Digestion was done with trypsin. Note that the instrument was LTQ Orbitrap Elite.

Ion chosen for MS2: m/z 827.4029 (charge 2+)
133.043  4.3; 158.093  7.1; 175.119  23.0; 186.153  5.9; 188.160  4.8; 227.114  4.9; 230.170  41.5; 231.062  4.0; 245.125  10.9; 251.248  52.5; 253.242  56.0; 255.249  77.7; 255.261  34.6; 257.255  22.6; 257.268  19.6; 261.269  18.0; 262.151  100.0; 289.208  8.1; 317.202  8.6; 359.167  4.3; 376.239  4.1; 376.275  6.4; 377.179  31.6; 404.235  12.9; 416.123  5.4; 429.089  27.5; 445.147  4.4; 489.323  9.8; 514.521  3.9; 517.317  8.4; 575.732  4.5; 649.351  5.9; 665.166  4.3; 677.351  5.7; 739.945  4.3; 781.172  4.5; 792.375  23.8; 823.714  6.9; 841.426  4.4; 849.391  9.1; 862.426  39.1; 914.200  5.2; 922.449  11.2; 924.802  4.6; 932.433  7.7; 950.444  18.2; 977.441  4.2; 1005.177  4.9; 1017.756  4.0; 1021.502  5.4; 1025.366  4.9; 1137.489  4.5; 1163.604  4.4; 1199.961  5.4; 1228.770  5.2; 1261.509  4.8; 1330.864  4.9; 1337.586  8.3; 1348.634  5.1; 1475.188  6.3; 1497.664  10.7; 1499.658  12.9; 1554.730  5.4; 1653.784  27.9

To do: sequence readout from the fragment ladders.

The precursor m/z of 827.4029 at charge 2+ translates to a neutral mass of 1652.791 Da.

y ladder, starting at 19.018 for water plus a proton, read from the C-terminus:
y1 175.119: +156.101 = R
y2 262.151: +87.032 = S
y3 377.179: +115.028 = D
y ion 862.426: +485.247 = a stretch that the mass alone does not identify
y ion 977.441: +115.015 = D
y ion 1137.489: +160.048 = C(+57.02)
y ion 1337.586: +200.097 = tentatively A + E, or L/I + S, or T + V, order unknown
From the last y ion to the intact peptide (MH+): 316.21 = S with the terminal +229.16

We read the b series from the N-terminus, starting from a proton (1.007):
b1 317.202: +316.195 = S with the terminal +229.16
b2 404.235: +87.033 = S
b3 517.317: +113.082 = L/I
b4 677.351: +160.034 = C(+57.02)
b5 792.375: +115.024 = D
b6 849.391: +57.016 = G
b7 950.444: +101.053 = T

Joining the ladders at b 950.444 and y 377.179: 327.18 = a stretch that the mass alone does not identify

Reading, N- to C-terminus: (+229.16)-SSLC(+57.02)DGT[327.18]DSR (unresolved stretches are given as masses). Each L may be isoleucine.

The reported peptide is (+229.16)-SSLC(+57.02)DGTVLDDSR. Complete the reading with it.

The gap of 327.18 is VLD, calculated 327.179.
Total: 1652.788 Da calculated, 1652.791 Da from the precursor.

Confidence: 0.99
Annotated peaks:
C(cam) immonium: 133.043
y1-NH3: 158.093
y1: 175.119
tag ion: 230.170
y2-NH3: 245.125
y2: 262.151
a1: 289.208
b1: 317.202
y3-H2O: 359.167
a2: 376.239
y3: 377.179
b2: 404.235
a3: 489.323
b3: 517.317
a4: 649.351
b4: 677.351
b5: 792.375
b6: 849.391
y8: 862.426
a7: 922.449
b7-H2O: 932.433
b7: 950.444
y9: 977.441
y10: 1137.489
y12: 1337.586
precursor: 1653.784